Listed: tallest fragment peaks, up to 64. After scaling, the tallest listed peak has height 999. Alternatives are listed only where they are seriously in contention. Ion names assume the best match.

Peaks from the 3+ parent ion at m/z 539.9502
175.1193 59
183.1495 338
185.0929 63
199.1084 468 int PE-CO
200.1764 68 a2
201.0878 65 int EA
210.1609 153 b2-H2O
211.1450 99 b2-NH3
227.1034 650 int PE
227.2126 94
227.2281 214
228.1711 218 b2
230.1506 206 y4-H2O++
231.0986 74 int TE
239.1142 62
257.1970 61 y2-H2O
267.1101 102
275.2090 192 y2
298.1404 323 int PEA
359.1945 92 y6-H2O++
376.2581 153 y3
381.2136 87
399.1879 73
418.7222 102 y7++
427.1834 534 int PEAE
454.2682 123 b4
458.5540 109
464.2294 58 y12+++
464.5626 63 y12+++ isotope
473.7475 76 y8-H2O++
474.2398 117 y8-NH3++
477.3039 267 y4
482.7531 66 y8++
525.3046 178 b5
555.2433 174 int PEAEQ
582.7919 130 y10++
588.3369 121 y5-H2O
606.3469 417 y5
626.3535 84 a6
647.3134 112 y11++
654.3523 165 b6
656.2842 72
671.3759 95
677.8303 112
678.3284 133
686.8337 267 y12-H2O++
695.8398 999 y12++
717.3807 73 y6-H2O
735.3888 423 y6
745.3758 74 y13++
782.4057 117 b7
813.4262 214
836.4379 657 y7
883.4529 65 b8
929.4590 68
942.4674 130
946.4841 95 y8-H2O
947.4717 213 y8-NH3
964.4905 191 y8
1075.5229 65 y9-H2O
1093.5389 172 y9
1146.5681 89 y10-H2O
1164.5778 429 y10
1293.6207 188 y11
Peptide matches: {"KVPEAEQTEETTKK": "high"}
Modified residues: none
Chemical formula: C68H116N18O27
Precursor error: +1.9 ppm
Intensity explained: 83%
Species: Danio rerio
Measured neutral mass: 1616.829 Da

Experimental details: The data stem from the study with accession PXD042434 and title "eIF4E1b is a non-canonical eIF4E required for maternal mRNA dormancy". Sample source (organism): Danio rerio. The study asks how the germline-specific cap-binding protein eIF4E1b stores and represses maternal mRNAs in zebrafish. Interaction partners were identified by anti-GFP immunoprecipitation with mass spectrometry from oocytes and embryos expressing GFP-tagged eIF4E1b or eIF4E1c, with wild-type lysates as bead controls. TMT proteomics of embryo stages and proteomics of mutant gonads were also performed. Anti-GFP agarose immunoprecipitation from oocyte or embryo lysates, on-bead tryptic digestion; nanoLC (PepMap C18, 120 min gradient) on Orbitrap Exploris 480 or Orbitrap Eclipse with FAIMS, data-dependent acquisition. Cleaved with trypsin. For these spectra the fragmentation method was HCD.